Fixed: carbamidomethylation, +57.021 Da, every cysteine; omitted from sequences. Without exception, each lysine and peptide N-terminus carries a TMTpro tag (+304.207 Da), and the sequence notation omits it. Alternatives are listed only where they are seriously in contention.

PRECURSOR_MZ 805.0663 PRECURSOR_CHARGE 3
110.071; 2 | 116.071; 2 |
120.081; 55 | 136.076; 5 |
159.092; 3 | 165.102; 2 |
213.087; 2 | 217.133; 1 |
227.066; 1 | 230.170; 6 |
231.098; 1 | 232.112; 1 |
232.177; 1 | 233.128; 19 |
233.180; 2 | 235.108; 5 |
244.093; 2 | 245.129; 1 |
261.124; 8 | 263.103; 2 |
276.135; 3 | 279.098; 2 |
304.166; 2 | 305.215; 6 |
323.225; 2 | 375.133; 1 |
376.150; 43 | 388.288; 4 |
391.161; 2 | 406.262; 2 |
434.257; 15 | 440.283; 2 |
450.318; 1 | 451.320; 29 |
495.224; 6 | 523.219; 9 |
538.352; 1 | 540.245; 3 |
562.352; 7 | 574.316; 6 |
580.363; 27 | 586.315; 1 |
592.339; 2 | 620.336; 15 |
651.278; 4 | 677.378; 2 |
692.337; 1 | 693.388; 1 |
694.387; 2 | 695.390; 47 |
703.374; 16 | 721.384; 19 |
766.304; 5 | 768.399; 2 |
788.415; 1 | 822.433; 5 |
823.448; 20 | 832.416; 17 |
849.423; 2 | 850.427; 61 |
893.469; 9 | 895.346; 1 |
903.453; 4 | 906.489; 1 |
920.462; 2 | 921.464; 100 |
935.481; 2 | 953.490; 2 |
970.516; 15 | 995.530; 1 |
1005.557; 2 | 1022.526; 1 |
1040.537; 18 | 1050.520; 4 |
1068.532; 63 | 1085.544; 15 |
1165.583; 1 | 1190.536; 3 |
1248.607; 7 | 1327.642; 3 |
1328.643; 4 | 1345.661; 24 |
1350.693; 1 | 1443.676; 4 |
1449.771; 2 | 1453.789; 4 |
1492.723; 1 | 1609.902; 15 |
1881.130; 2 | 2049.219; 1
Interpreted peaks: 120.081 is F immonium, 136.076 is Y immonium, 159.092 is W immonium, 213.087 is int TE-H2O, 217.133 is int FP-CO, 231.098 is int TE, 233.128 is int PY-CO, 235.108 is int DF-CO, 244.093 is int QD, 245.129 is int FP, 261.124 is int PY, 263.103 is int DF, 276.135 is int FQ, 279.098 is int YD, 305.215 is whole tag, 376.150 is int PYD, 391.161 is int DFQ, 406.262 is a1, 434.257 is b1, 451.320 is y1, 523.219 is int FPYD, 562.352 is y2-H2O, 580.363 is y2, 592.339 is a2, 620.336 is b2, 651.278 is int PYDFQ, 677.378 is y3-H2O, 693.388 is a3, 695.390 is y3, 703.374 is b3-H2O, 721.384 is b3, 766.304 is int PYDFQD, 822.433 is a4, 823.448 is y4, 832.416 is b4-H2O, 850.427 is b4, 893.469 is a5, 903.453 is b5-H2O, 921.464 is b5, 953.490 is y5-NH3, 970.516 is y5, 1040.537 is a6, 1050.520 is b6-H2O, 1068.532 is b6, 1085.544 is y6, 1165.583 is b7, 1248.607 is y7, 1327.642 is y8-H2O, 1328.643 is b8, 1345.661 is y8, 1443.676 is b9, 1492.723 is y9
Candidate: EWTEAFPYDFQDEK - 0.99
Chemical formula: C100[13C]14H159N19[15N]4O34 | Precursor error: -0.0 ppm | Intensity explained: 89% | Backbone bonds with an ion: 13 of 13 | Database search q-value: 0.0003 | Precursor neutral mass: 2412.177 Da

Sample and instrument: The analysed material came from Rattus norvegicus. Sample details: material: hippocampus; time: young adult (8 weeks old at start); tmt mix: ethanol gavage and water gavage rats; fraction: 19. Digestion protease: trypsin. Instrument = Q Exactive HF.